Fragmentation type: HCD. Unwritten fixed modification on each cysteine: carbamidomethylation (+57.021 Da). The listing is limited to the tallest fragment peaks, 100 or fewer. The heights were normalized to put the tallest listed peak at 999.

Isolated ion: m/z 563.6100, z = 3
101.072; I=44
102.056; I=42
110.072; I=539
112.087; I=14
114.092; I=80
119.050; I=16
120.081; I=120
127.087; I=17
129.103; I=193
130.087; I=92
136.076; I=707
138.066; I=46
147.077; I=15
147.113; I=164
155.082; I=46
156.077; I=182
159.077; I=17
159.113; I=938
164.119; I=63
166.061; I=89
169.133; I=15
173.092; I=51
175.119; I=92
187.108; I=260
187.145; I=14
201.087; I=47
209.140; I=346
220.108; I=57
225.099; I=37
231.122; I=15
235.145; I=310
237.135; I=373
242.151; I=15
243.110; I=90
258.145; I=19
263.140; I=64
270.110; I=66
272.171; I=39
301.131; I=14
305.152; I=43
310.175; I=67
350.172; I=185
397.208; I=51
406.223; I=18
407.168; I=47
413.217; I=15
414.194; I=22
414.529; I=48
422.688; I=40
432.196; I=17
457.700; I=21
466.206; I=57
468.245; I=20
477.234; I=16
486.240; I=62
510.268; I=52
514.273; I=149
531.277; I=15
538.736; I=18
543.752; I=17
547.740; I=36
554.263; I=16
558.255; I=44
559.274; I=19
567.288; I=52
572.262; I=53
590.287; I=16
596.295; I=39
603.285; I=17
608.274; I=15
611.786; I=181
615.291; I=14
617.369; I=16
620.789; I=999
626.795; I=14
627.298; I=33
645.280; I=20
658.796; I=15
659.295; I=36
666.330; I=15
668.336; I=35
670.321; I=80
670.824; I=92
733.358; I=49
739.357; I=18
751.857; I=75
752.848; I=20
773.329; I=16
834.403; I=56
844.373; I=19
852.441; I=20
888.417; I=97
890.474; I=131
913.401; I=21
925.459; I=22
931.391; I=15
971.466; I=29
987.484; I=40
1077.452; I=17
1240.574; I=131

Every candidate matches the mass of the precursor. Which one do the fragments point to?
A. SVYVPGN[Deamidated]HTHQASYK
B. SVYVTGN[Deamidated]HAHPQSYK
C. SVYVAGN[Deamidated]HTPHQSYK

SVYVPGN[Deamidated]HTHQASYK, option A. The b and y ions that match come to 17 for A, 10 for B and 10 for C.

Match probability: 90%
Fragment matches: 620.79 y11^2+, 159.11 a2, 136.08 immonium Y, 110.07 immonium H, 235.15 int(VY-CO), 187.11 b2, 129.10 y1-H2O, 350.17 b3, 611.79 y11-H2O^2+, 147.11 y1, 1240.57 y11, 670.82 y12^2+ isotope, 130.09 y1-NH3, 670.32 y12^2+, 751.86 y13^2+, 310.18 y2, 270.11 int(PGN[Deamidated]), 263.14 int(VY), 486.24 y8^2+, 834.40 y7, 572.26 y10^2+, 397.21 y3, 733.36 y6, 407.17 int(PGN[Deamidated]H), 155.08 int(PG), 101.07 immonium Q, 596.30 y5, 971.47 y8, 468.25 y4, 538.74 b10-NH3^2+, 159.08 int(AS), 543.75 y9^2+, 127.09 int(PG-CO), 477.23 y8-H2O^2+, 147.08 y2-NH3^2+